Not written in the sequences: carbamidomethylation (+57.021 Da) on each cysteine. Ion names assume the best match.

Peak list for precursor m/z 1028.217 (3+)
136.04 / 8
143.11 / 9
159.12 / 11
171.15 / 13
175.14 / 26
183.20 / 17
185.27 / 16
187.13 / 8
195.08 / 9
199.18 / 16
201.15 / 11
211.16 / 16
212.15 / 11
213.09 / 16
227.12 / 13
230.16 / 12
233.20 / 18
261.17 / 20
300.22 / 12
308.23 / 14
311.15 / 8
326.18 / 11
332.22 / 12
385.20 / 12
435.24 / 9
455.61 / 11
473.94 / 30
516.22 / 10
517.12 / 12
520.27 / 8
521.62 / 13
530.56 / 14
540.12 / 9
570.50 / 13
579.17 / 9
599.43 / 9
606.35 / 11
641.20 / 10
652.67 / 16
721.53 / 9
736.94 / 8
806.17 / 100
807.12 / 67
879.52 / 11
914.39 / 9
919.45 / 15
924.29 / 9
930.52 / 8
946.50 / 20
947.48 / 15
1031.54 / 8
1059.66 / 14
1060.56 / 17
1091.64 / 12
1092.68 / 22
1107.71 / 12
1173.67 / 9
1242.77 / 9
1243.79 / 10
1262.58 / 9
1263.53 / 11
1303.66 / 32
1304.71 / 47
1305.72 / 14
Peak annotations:
m/z 175.14: y1 +R
m/z 435.24: y3 +FL
m/z 919.45: y7
m/z 1091.64: y9 +TA
m/z 1303.66: y11 +PD
m/z 806.17: y14^2+ +PPI
m/z 187.13: b3^2+ +ESR
m/z 520.27: b4 +F
m/z 946.50: b8
m/z 473.94: b8^2+
m/z 1059.66: b9 +I
m/z 530.56: b9^2+
m/z 1243.79: b11 +LA
m/z 736.94: b13^2+ +QT
m/z 199.18: b2-H2O
m/z 1031.54: a9
m/z 159.12: immonium W
m/z 947.48: b8 13C
Best hit: ESRFPISEILAQTPPIPDTAQWGIFLR (fairly high, 90%)
Calculated monoisotopic mass: 3081.6288 Da; Intensity explained: 36%; Bond coverage: 11 of 26; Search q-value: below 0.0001; Protein match: Trehalose synthase/amylase TreS (treS, A0R6E0); Protein positions: 313-339; Taxon: Mycolicibacterium smegmatis; Observed mass: 3081.629 Da; Residues the ladder does not order: E1-R3, P5-E8, L10-A11, Q12-T13, P14-I16, P17-D18, T19-A20, Q21-I24, F25-L26

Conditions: Species of origin: Mycolicibacterium smegmatis. The sample: material: whole cells; medium: Middlebrook 7H9; time: mid-exponential phase (OD600 0.8); genotype: wild type. Digest: trypsin. The spectra were recorded on Orbitrap Fusion. Fragment masses are of low resolution, good to about 0.5 m/z.